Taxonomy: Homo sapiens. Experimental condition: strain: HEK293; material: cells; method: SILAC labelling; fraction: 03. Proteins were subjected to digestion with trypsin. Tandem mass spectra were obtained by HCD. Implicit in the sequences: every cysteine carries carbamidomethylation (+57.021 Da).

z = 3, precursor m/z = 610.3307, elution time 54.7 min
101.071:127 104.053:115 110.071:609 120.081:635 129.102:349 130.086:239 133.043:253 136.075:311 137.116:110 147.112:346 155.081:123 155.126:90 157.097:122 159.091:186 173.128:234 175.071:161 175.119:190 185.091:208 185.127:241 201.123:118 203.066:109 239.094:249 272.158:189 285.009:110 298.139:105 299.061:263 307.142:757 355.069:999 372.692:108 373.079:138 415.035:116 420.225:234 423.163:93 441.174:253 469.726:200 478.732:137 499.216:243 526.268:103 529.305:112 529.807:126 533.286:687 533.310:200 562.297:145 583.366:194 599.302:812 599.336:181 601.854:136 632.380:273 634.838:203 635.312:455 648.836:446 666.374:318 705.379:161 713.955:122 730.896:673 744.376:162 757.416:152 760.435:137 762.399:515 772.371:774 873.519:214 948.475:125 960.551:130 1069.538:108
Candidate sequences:
1. DSIYRHPSLQVLICK - 0.99
Modifications: only the fixed ones
Monoisotopic mass: 1827.9665 Da
Share of listed intensity explained: 54%
Bond coverage: 12 of 14
Protein match: Transcriptional regulator ATRX (ATRX, P46100)
Protein positions: 184-198
Protein's organism: Homo sapiens
Neutral mass: 1827.970 Da
Residues whose order the peaks leave open: D1-S2, Y4-R5
Identified fragments: 101.07 -> immonium Q | 110.07 -> immonium H | 129.10 -> y(1)-H2O | 130.09 -> y(1)-NH3 | 133.04 -> immonium C(cam) | 136.08 -> immonium Y | 147.11 -> y(1) | 157.10 -> int. PS-CO | 173.13 -> int. SI-CO | 175.07 -> a(2) | 185.09 -> int. PS | 201.12 -> int. SI | 203.07 -> b(2) | 298.14 -> b(3)-H2O | 307.14 -> y(2) | 420.23 -> y(3) | 469.73 -> b(8)-H2O^2 | 478.73 -> b(8)^2 | 526.27 -> b(9)-H2O^2 | 529.31 -> y(9)^2 | 529.81 -> y(9)^2 M+1 | 533.31 -> y(4) | 599.30 -> b(10)^2 | 632.38 -> y(5) | 635.31 -> b(5) | 648.84 -> b(11)^2 | 705.38 -> b(12)^2 | 744.38 -> a(6) | 757.42 -> y(12)^2 | 760.44 -> y(6) | 772.37 -> b(6) | 873.52 -> y(7) | 960.55 -> y(8) | 1069.54 -> b(9)